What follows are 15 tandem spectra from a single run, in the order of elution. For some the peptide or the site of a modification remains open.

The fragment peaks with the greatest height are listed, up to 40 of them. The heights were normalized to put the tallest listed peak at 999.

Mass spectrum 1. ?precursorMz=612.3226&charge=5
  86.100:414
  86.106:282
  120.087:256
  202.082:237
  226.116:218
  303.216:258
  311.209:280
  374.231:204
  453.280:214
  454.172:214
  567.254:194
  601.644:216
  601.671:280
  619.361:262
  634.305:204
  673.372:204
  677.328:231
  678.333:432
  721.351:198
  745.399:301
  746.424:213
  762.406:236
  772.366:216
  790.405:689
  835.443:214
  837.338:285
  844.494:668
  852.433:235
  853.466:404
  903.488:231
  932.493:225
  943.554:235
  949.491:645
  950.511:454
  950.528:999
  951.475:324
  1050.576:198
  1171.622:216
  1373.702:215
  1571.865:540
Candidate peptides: {"KAQFDSLIGNANNLVSNVNNVVLDVDKR isolated at M+1": "85%"}
Monoisotopic mass: 3055.6051 Da
Explained intensity: 25%
Organism: Helicobacter pylori
Fragment ions: 303.216 (y2+ +KR), 844.494 (y7+), 943.554 (y8+ +V), 1171.622 (y10+ +NN), 677.328 (b6+), 790.405 (b7+ +L), 903.488 (b8+ +I), 1373.702 (b13+), 678.333 (b13-H2O++)

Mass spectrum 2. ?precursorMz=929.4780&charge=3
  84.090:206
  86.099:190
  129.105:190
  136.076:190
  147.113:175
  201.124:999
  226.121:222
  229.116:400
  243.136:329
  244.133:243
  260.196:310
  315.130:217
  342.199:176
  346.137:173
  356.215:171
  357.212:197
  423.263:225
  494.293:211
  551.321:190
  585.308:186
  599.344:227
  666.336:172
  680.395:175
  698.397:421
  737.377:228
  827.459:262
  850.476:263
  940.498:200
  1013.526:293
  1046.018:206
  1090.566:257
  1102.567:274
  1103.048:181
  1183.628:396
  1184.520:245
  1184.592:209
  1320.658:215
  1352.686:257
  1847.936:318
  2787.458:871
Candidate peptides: unknown

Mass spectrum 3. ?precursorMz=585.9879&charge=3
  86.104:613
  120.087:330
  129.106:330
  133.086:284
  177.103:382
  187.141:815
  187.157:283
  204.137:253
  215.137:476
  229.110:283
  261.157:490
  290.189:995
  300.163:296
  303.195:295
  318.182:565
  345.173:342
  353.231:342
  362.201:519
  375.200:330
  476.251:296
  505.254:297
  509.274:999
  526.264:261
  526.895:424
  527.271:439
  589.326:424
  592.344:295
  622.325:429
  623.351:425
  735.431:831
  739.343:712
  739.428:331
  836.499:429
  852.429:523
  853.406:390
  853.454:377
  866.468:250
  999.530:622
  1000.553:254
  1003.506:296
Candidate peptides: {"TIFLNPAYTILFQSK": "90%"}
Monoisotopic mass: 1754.9607 Da
Error: -10.7 ppm
Explained intensity: 35%
Fragment ions: 509.274 (y4+), 735.431 (y6+ +IL), 999.530 (y8+ +YT), 215.137 (b2+ +TI), 362.201 (b3+ +F), 589.326 (b5+ +LN), 345.173 (y3-NH3+), 527.271 (y9-NH3++), 1003.506 (b9-H2O+), 187.141 (a2+), 375.200 (int FLN)

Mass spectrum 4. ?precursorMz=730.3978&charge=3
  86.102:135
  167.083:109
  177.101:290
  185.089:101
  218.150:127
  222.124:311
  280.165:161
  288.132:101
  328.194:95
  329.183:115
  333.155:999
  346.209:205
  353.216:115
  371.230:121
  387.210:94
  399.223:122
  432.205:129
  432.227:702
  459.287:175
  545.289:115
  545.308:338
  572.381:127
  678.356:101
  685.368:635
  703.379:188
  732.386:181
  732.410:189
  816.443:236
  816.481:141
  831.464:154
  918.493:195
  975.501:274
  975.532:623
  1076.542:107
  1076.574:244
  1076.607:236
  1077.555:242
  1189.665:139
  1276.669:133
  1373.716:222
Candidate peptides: {"(+57.02)-FQVISALPSLTGSVC(+57.02)LLQAK": "75%"}
Fragment ions: 218.150 (y2+ +AK), 346.209 (y3+ +Q), 459.287 (y4+ +L), 572.381 (y5+ +L), 732.410 (y6+ +C(+57.02)), 831.464 (y7+ +V), 918.493 (y8+ +S), 975.532 (y9+ +G), 1076.574 (y10+ +T), 1189.665 (y11+ +L), 1276.669 (y12+ +S), 333.155 (b2+ +(+57.02)-FQ), 432.227 (b3+ +V), 545.308 (b4+ +I), 703.379 (b6+ +SA), 329.183 (y3-NH3+), 685.368 (b6-H2O+), 177.101 (a1+), 371.230 (int VISA), 387.210 (int C(+57.02)LL), 399.223 (int PSLT)

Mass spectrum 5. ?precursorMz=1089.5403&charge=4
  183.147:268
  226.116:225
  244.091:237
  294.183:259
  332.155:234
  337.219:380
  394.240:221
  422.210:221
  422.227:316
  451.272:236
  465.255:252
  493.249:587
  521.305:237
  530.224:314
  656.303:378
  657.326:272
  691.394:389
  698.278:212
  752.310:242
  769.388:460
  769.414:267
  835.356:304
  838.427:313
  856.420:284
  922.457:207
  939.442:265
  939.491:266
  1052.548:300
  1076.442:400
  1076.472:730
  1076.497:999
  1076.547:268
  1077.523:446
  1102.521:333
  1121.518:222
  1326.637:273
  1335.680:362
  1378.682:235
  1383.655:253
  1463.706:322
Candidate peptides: {"(+57.02)-IGGHAYLSTYPGPIGVVVSPQLFGLNNYGHIPNLC(+57.02)SLC(+57.02)GR": "35%"}
Fragment ions: 752.310 (y6+), 1076.497 (y9+ +PNL), 1326.637 (y11+ +HI), 1383.655 (y12+ +G), 422.210 (b4+), 493.249 (b5+ +A), 656.303 (b6+ +Y), 769.388 (b7+ +L), 856.420 (b8+ +S), 530.224 (y9-NH3++), 838.427 (b8-H2O+), 939.442 (b9-H2O+), 1102.521 (b10-H2O+), 465.255 (a5+), 521.305 (int PGPIGV)

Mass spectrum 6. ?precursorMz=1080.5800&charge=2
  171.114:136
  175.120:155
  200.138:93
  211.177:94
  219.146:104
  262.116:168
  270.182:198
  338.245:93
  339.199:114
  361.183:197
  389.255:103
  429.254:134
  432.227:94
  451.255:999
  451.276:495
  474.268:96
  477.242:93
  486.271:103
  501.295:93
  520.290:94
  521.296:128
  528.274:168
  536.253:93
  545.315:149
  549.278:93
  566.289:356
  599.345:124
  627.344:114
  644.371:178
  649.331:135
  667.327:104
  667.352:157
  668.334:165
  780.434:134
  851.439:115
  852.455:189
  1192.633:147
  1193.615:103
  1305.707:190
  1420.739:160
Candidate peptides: {"VAVFNLPNLNNLAITS(+27.99)YIR": "70%", "VAVFNLPNLNNLAITS(+27.99)YLR": "15%"}
Fragment ions (first sequence): 175.120 (y1+ +R), 566.289 (y4+ +S(+27.99)YI), 667.352 (y5+ +T), 780.434 (y6+ +I), 1192.633 (y10+), 1305.707 (y11+ +L), 171.114 (b2+ +VA), 270.182 (b3+ +V), 644.371 (b6+ +FNL), 649.331 (y5-H2O+), 627.344 (b6-NH3+), 432.227 (int AVFN)

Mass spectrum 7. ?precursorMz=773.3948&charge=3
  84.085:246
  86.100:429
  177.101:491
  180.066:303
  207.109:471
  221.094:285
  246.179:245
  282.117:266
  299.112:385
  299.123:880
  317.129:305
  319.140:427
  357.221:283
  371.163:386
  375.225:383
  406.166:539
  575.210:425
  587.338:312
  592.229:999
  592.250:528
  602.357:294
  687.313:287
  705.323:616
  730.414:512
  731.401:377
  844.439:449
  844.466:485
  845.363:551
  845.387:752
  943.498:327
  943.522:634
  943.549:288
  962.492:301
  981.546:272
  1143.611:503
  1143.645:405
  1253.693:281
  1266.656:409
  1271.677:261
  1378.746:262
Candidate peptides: {"(+57.02)-FNSADISALAQSLVNQQVEVK": "75%"}
Fragment ions: 246.179 (y2+ +VK), 375.225 (y3+ +E), 602.357 (y5+ +QV), 730.414 (y6+ +Q), 844.439 (y7+ +N), 943.522 (y8+ +V), 1143.645 (y10+ +SL), 1271.677 (y11+ +Q), 319.140 (b2+ +(+57.02)-FN), 406.166 (b3+ +S), 592.229 (b5+ +AD), 705.323 (b6+ +I), 1253.693 (y11-H2O+), 575.210 (b5-NH3+), 687.313 (b6-H2O+), 845.387 (b8-H2O+), 177.101 (a1+)

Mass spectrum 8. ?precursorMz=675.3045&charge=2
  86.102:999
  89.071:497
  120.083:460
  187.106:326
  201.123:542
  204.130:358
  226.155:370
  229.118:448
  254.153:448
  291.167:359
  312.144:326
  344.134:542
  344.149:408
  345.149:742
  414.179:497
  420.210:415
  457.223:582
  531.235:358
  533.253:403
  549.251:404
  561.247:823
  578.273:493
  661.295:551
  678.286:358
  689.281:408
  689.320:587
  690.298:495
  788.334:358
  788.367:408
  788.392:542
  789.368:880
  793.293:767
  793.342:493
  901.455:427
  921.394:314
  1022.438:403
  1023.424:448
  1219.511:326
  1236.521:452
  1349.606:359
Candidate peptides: {"IDVTQDEEESGK": "90%"}
Monoisotopic mass: 1348.5994 Da
Error: -3.7 ppm
Explained intensity: 32%
Fragment ions: 204.130 (y2+ +GK), 291.167 (y3+ +S), 420.210 (y4+ +E), 549.251 (y5+ +E), 678.286 (y6+ +E), 921.394 (y8+ +QD), 1022.438 (y9+ +T), 561.247 (y10++ +V), 1236.521 (y11+ +D), 229.118 (b2+ +ID), 187.106 (y2-NH3+), 531.235 (y5-H2O+), 1219.511 (y11-NH3+), 201.123 (a2+), 1349.606 (precursor+)

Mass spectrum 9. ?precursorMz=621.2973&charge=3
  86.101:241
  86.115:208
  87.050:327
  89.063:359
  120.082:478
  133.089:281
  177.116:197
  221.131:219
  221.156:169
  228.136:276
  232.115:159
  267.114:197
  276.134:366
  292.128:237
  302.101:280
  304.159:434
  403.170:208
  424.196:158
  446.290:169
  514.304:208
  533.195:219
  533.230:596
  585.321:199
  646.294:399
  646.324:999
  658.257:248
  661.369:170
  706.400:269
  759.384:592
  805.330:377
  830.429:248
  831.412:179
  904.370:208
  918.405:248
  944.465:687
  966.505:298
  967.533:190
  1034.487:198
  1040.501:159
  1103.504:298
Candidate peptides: {"N(+0.98)ADENLFLNALLNDER": "80%", "NADEN(+0.98)LFLNALLNDER": "15%"}
Organism: Helicobacter pylori
Fragment ions (first sequence): 304.159 (y2+ +ER), 533.230 (y4+ +ND), 267.114 (y4++), 646.324 (y5+ +L), 759.384 (y6+ +L), 830.429 (y7+ +A), 944.465 (y8+ +N), 302.101 (b3+ +N(+0.98)AD), 658.257 (b6+ +ENL), 805.330 (b7+ +F), 918.405 (b8+ +L), 1103.504 (b10+ +NA), 120.082 (immonium F)

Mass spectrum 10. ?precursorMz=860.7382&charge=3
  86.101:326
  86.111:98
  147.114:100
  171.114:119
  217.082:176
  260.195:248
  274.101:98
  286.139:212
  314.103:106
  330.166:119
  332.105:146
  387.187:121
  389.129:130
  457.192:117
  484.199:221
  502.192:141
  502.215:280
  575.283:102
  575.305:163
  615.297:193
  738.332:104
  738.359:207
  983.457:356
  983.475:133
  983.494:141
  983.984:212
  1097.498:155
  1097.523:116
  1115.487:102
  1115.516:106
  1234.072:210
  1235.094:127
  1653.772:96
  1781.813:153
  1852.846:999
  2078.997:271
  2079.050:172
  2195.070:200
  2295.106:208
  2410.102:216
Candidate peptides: {"LGDTDLIAEVEH(+57.02)DYTIYGEELK": "45%", "LGDTDLIAEVE(+57.02)HDYTIYGEELK": "10%", "LGDTDLIAE(+57.02)VEHDYTIYGEELK": "10%", "LGDTDLIAEVEHD(+57.02)YTIYGEELK": "10%"}
Fragment ions (first sequence): 147.114 (y1+ +K), 260.195 (y2+ +L), 575.305 (y5+ +GEE), 738.359 (y6+ +Y), 1781.813 (y14+), 1852.846 (y15+ +A), 983.475 (y16++ +I), 2079.050 (y17+ +L), 1097.523 (y18++ +D), 2295.106 (y19+ +T), 2410.102 (y20+ +D), 1234.072 (y21++ +G), 171.114 (b2+ +LG), 286.139 (b3+ +D), 387.187 (b4+ +T), 502.215 (b5+ +D), 615.297 (b6+ +L), 484.199 (b5-H2O+), 217.082 (int DT), 274.101 (int GDT), 330.166 (int TDL), 332.105 (int DTD), 389.129 (int GDTD), 983.984 (y16++ iso1)

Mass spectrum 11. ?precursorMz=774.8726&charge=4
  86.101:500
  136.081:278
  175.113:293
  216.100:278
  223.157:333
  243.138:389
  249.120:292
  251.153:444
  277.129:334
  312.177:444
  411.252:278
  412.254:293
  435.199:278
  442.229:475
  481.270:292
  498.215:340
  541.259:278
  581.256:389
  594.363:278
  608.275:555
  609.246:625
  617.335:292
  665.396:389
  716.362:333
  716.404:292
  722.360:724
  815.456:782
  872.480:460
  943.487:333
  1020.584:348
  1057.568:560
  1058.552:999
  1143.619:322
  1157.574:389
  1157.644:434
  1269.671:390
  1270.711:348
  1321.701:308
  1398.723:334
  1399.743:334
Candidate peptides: {"HIDNQISQESVDSMIEIVN(+0.98)ANFSLVHR": "75%"}
Fragment ions: 312.177 (y2+ +HR), 411.252 (y3+ +V), 872.480 (y7+), 1058.552 (y9+ +N(+0.98)A), 1270.711 (y11+ +IV), 1399.743 (y12+ +E), 251.153 (b2+ +HI), 608.275 (b5+ +DNQ), 223.157 (a2+)

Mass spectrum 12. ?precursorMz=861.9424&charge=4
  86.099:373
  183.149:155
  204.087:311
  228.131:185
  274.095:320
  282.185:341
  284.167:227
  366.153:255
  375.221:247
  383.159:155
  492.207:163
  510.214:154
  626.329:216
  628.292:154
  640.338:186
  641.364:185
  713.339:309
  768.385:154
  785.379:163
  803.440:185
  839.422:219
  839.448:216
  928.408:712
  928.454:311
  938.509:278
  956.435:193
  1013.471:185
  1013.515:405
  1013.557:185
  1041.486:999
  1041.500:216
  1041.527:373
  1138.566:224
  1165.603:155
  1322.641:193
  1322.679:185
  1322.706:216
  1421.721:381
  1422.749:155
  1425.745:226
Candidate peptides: {"AN(-17.03)GRAPYTNLPIAVLVNGGSASASEIVAGALQDHK": "30%"}
Fragment ions: 284.167 (y2+ +HK), 640.338 (y5+ +LQD), 768.385 (y7+ +GA), 839.448 (y8+ +A), 938.509 (y9+ +V), 1425.745 (y14+), 713.339 (b7+), 1041.500 (b10+ +TNL), 1138.566 (b11+ +P), 626.329 (b12++ +I), 1322.679 (b13+ +A), 1013.515 (a10+)

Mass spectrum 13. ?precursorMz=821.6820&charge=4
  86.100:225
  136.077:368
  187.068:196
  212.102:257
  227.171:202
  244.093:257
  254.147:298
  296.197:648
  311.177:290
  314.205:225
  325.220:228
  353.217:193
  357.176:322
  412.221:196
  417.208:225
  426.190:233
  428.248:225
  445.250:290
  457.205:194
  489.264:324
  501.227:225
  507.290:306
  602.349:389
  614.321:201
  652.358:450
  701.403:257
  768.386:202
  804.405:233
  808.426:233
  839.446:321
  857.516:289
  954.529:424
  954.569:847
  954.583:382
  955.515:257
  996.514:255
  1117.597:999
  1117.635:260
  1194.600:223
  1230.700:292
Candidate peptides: {"VTIMPN(+0.98)VVIGEGVEIGENSLIYPGVVIADGVK isolated at M+1": "50%", "VTIMPNVVIGEGVEIGEN(+0.98)SLIYPGVVIADGVK isolated at M+1": "30%", "VTIMPNVVIGEGVEIGENSLIYPGVVIADGVK isolated at M+2": "5%"}
Organism: Helicobacter pylori
Fragment ions (first sequence): 489.264 (y5+), 602.349 (y6+ +I), 857.516 (y9+ +GVV), 954.569 (y10+ +P), 1117.635 (y11+ +Y), 1230.700 (y12+ +I), 314.205 (b3+ +VTI), 445.250 (b4+ +M), 296.197 (b3-H2O+), 1194.600 (b12-NH3+), 244.093 (int GEG), 353.217 (int PGVV), 357.176 (int IGEG), 428.248 (int NSLI), 136.077 (immonium Y)

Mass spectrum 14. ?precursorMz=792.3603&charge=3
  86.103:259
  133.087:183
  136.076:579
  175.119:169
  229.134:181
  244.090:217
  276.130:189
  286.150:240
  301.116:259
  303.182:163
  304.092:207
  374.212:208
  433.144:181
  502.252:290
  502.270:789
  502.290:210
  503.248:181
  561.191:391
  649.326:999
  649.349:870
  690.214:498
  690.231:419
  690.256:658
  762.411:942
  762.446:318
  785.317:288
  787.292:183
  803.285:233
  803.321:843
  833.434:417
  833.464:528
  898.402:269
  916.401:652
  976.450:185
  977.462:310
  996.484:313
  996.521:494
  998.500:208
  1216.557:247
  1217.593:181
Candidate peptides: {"(+57.02)-MDEQELINEGYYAIFGAAGAR": "70%"}
Fragment ions: 175.119 (y1+ +R), 303.182 (y3+ +GA), 374.212 (y4+ +A), 502.270 (y6+ +GA), 649.349 (y7+ +F), 762.411 (y8+ +I), 833.464 (y9+ +A), 996.521 (y10+ +Y), 304.092 (b2+ +(+57.02)-MD), 433.144 (b3+ +E), 561.191 (b4+ +Q), 690.231 (b5+ +E), 803.321 (b6+ +L), 916.401 (b7+ +I), 229.134 (y2-NH3+), 286.150 (y3-NH3+), 785.317 (b6-H2O+), 898.402 (b7-H2O+), 244.090 (int NE), 276.130 (int FGA), 136.076 (immonium Y)

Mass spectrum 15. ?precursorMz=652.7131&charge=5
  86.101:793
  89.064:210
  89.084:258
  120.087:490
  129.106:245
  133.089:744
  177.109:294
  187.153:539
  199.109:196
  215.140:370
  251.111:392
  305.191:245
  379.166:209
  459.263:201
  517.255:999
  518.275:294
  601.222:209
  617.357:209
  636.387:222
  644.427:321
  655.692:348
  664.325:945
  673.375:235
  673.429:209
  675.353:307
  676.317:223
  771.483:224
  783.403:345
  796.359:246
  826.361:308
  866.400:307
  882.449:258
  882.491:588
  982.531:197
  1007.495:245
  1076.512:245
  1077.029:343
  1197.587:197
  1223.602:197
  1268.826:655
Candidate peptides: {"TLLKPNDVM(+15.99)DGVAS(+27.99)MIHEVGIEAMFPDGTK": "20%", "TLLK(+27.99)PNDVM(+15.99)DGVASMIHEVGIEAMFPDGTK": "10%", "TLLK(+27.99)PNDVMDGVASM(+15.99)IHEVGIEAMFPDGTK": "5%"}
Fragment ions (first sequence): 517.255 (y5+), 664.325 (y6+ +F), 866.400 (y8+ +AM), 215.140 (b2+ +TL), 1076.512 (b20++), 1197.587 (b22++ +IE)

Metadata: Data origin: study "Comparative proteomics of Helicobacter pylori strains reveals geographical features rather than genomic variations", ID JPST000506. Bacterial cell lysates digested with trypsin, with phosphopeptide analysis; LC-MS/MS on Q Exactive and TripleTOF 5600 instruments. Recorded for this sample: organism: Helicobacter pylori. Protein digestion was performed with trypsin.